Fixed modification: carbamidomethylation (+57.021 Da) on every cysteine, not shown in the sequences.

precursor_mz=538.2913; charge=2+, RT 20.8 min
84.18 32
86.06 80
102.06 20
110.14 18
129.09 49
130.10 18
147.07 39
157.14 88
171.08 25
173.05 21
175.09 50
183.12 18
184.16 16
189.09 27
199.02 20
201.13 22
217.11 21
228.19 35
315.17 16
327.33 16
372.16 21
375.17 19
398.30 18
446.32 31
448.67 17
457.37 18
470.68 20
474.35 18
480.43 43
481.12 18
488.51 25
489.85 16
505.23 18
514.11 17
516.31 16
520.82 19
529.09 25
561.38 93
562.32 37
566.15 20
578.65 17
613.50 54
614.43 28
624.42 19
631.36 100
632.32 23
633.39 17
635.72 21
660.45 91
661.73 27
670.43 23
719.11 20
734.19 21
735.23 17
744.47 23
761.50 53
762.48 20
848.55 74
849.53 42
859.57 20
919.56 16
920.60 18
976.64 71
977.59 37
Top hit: VGASTVDATVR
Confidence: 99%
PTMs: none | Precursor mass error: +1.0 ppm | Backbone bonds with an ion: 9 of 10 | Source protein: Uncharacterized protein (TGME49_269290, S8GIN8) | Location: 1748-1758 | Species: Toxoplasma gondii | Measured neutral mass: 1074.568 Da | Residues the ladder does not order: T9-V10
Explained peaks: y_1 175.09, y_3 375.17, y_4 446.32, y_5 561.38, y_6 660.45, y_7 761.50, y_8 848.55, y_9 919.56, y_10 976.64, b_2 157.14, b_3 228.19, b_4 315.17, y_7-NH3 744.47, b_5-H2O 398.30, a_2 129.09, y_5+i 562.32, y_7+i 762.48, y_8+i 849.53, y_10+i 977.59

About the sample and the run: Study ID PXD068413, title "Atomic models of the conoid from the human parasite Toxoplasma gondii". Organism(s): Toxoplasma gondii. Protein digestion was performed with trypsin. The data come from Orbitrap Eclipse. Fragment m/z values are accurate only to about 0.5.